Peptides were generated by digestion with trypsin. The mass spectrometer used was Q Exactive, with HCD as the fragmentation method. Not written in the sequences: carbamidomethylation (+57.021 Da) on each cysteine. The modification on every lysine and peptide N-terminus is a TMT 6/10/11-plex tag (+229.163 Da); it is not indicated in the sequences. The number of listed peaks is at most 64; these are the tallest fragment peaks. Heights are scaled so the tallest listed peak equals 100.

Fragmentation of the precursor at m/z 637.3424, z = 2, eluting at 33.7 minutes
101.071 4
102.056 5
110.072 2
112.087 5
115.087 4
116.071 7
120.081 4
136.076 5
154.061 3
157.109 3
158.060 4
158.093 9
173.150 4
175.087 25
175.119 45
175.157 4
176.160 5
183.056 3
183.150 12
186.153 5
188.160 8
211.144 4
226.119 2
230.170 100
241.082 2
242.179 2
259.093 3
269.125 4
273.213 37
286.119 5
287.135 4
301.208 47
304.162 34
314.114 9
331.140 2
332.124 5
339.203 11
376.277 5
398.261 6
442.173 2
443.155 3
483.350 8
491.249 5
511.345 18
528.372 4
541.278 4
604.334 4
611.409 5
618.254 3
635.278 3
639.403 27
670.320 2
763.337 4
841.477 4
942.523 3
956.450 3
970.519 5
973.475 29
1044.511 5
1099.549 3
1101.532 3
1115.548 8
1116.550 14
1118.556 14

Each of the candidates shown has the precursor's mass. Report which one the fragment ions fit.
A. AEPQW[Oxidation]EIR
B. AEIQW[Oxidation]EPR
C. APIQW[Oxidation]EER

Selected: C, APIQW[Oxidation]EER. Matched b and y ions: 4 for A, 4 for B and 11 for C.

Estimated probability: 0.90
Peak assignments: 175.119 [y1 +R], 304.162 [y2 +E], 635.278 [y4 +W[Oxidation]E], 763.337 [y5 +Q], 973.475 [y7 +PI], 301.208 [b1 +A], 398.261 [b2 +P], 511.345 [b3 +I], 639.403 [b4 +Q], 841.477 [b5 +W[Oxidation]], 970.519 [b6 +E], 157.109 [y1-18], 158.093 [y1-17], 287.135 [y2-17], 618.254 [y4-17], 956.450 [y7-17], 273.213 [a1], 483.350 [a3], 611.409 [a4], 942.523 [a6], 183.150 [int(PI-28)], 211.144 [int(PI)], 241.082 [int(EE-18)], 259.093 [int(EE)], 314.114 [int(W[Oxidation]E-18)], 331.140 [int(QW[Oxidation])], 332.124 [int(W[Oxidation]E)], 339.203 [int(PIQ)], 541.278 [int(PIQW[Oxidation])], 670.320 [int(PIQW[Oxidation]E)], 101.071 [imm Q], 102.056 [imm E], 112.087 [imm R-17], 230.170 [whole tag]